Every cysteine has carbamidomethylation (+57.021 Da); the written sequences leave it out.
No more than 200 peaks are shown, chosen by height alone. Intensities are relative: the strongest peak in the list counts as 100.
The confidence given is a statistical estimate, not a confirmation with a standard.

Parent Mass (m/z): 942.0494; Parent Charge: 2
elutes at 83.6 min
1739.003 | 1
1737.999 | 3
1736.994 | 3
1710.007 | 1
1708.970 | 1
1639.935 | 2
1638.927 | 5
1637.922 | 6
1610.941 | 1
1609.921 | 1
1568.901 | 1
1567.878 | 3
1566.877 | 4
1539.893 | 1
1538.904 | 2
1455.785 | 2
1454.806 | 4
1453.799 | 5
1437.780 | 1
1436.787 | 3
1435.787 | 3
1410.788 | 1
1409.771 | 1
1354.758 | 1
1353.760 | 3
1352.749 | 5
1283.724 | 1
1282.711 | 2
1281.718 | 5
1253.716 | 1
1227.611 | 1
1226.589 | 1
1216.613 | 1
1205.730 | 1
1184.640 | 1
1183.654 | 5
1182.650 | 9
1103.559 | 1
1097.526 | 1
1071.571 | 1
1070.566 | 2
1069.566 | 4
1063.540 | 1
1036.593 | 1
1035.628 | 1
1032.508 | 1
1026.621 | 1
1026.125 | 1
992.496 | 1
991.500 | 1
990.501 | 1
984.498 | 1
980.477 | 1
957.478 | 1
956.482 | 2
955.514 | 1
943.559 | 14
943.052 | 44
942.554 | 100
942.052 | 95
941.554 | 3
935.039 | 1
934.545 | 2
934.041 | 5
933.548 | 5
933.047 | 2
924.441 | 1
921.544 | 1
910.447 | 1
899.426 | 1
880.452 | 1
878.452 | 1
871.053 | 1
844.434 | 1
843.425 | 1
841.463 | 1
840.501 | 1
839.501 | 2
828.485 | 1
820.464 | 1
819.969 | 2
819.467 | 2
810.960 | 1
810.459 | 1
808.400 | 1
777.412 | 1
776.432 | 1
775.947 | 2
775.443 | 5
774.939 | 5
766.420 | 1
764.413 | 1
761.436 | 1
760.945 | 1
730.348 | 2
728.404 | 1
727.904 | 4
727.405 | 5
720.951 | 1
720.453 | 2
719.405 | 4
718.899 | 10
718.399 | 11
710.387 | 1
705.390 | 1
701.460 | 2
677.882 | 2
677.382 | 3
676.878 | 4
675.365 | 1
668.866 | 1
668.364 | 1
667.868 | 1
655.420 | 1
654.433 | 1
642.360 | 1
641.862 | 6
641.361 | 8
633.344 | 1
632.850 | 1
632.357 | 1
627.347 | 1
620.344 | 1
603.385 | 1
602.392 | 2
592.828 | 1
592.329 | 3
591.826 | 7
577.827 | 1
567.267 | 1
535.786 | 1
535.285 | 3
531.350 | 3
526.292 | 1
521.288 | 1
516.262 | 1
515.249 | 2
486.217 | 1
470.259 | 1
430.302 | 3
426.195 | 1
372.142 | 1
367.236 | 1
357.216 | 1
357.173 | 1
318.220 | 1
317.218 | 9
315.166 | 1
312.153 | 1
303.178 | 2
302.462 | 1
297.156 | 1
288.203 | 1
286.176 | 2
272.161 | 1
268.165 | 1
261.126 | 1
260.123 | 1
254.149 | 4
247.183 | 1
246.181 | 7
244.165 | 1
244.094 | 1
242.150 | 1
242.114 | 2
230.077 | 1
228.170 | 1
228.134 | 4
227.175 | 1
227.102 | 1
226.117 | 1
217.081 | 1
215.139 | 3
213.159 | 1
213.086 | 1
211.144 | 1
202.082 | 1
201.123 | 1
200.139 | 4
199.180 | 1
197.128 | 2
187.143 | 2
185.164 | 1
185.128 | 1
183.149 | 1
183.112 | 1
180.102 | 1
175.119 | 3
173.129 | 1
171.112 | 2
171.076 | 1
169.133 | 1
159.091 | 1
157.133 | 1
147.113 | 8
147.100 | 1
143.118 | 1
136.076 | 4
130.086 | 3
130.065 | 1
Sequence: NLSEAGLRDLIVATIAVK (99%)
PTMs: none; Monoisotopic mass: 1882.0888 Da; Precursor mass error: -2.4 ppm; Explained intensity: 85%; Protein match: Bifunctional purine biosynthesis protein ATIC (100116524, A0A7M7IVY6); Precursor neutral mass: 1882.084 Da; Residues the ladder does not order: N1-L2, G6-R8
Fragment annotation:
942.554 p^2 isotope
942.052 p^2
943.052 p^2 2nd isotope
943.559 p^2 3rd isotope
718.399 b14-H2O^2
718.899 b14-H2O^2 isotope
1182.650 b11
317.218 y3
147.113 y1
641.361 b12^2
246.181 y2
591.826 b11^2
641.862 b12^2 isotope
1637.922 b16
933.548 p-NH3^2
727.405 b14^2
1638.927 b16 isotope
1183.654 b11 isotope
1352.749 b13
1281.718 b12
775.443 b15-H2O^2 isotope
1453.799 b14
774.939 b15-H2O^2
676.878 b13^2
228.134 b2
254.149 internal-VAT-H2O
1069.566 b10
1566.877 b15
727.904 b14^2 isotope
200.139 a2
719.405 b14-H2O^2 2nd isotope
1454.806 b14 isotope
677.382 b13^2 isotope
130.086 y1-NH3
1435.787 b14-H2O
592.329 b11^2 isotope
430.302 y4
1736.994 b17
535.285 b10^2
1353.760 b13 isotope
1436.787 b14-H2O isotope
1567.878 b15 isotope
215.139 internal-TI
1737.999 b17 isotope
531.350 y5
1282.711 b12 isotope
933.047 p-H2O^2
602.392 y6
1639.935 b16 2nd isotope
956.482 b9
720.453 y14^2
286.176 internal-ATI
1070.566 b10 isotope
819.467 b16^2
775.947 b15-H2O^2 2nd isotope
187.143 internal-TI-CO
515.249 b5
701.460 y7
677.882 b13^2 2nd isotope
819.969 b16^2 isotope
171.112 internal-GL
197.128 internal-TI-H2O
728.404 b14^2 2nd isotope
185.164 internal-IV-CO
143.118 internal-GL-CO
632.850 b12-NH3^2
213.159 internal-IV
957.478 b9 isotope
668.364 b13-NH3^2
642.360 b12^2 2nd isotope
1354.758 b13 2nd isotope
1283.724 b12 2nd isotope
720.951 y14^2 isotope
272.161 internal-VAT
185.128 internal-IA
1609.921 a16
228.170 y2-H2O
1739.003 b17 2nd isotope
426.195 b4-H2O
173.129 internal-LS-CO
201.123 internal-LS
318.220 y3 isotope
592.828 b11^2 2nd isotope
315.166 b3
268.165 internal-ATI-H2O
668.866 b13-NH3^2 isotope
1437.780 b14-H2O 2nd isotope
247.183 y2 isotope
242.150 internal-AGL
828.485 y16^2
841.463 b8
157.133 internal-IA-CO
810.960 b16-NH3^2
357.216 internal-ATIA
199.180 internal-LI-CO
820.464 b16^2 2nd isotope
1253.716 a12
632.357 b12-H2O^2
535.786 b10^2 isotope
297.156 b3-H2O
217.081 internal-SE
1071.571 b10 2nd isotope
227.175 internal-LI
810.459 b16-H2O^2
183.112 internal-LS-H2O
667.868 b13-H2O^2

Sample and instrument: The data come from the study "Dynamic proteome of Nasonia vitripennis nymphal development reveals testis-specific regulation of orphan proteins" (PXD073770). Sample origin: Nasonia vitripennis. Enzyme used for proteolysis: trypsin. Measured on Q Exactive HF.